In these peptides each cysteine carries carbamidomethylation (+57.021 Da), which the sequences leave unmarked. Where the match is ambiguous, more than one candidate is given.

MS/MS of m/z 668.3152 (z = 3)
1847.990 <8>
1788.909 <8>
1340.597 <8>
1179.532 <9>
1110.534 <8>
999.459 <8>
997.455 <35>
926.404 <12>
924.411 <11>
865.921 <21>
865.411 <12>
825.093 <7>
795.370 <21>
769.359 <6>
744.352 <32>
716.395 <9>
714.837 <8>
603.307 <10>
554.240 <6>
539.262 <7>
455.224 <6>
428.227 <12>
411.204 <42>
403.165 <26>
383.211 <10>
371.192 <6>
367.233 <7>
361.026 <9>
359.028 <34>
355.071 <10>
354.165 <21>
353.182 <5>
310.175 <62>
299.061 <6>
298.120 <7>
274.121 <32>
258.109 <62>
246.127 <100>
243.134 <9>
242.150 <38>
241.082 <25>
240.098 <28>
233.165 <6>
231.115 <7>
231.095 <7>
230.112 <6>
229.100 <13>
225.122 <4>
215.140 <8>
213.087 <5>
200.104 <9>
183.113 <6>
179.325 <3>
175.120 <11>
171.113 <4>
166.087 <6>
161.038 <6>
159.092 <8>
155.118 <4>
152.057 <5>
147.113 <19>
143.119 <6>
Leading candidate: CLELFTELAEDKEN[Deamidated]YK
Confidence: almost certain, 99%
Modified residues: deamidation on N14
Elemental formula: C88H135N19O32S
Calculated mass: 2001.9241 Da
Mass error: -0.2 ppm
Share of listed intensity explained: 37%
Backbone bonds with an ion: 10 of 15
Fragment annotation: 147.113 -> y1, 246.127 -> a2, 274.121 -> b2, 310.175 -> y2, 403.165 -> b3, 554.240 -> y4, 744.352 -> y12++, 865.411 -> y14++, 926.404 -> y7, 997.455 -> y8, 1110.534 -> y9, 1340.597 -> y11

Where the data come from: The sample was obtained from Homo sapiens. The sample: run type: fraction series; strain: Hep3B; material: cells; health: hepatocellular carcinoma; method: Q Exactive, data-dependent LC-MS/MS; fraction: fraction 2. Fragmentation type: HCD.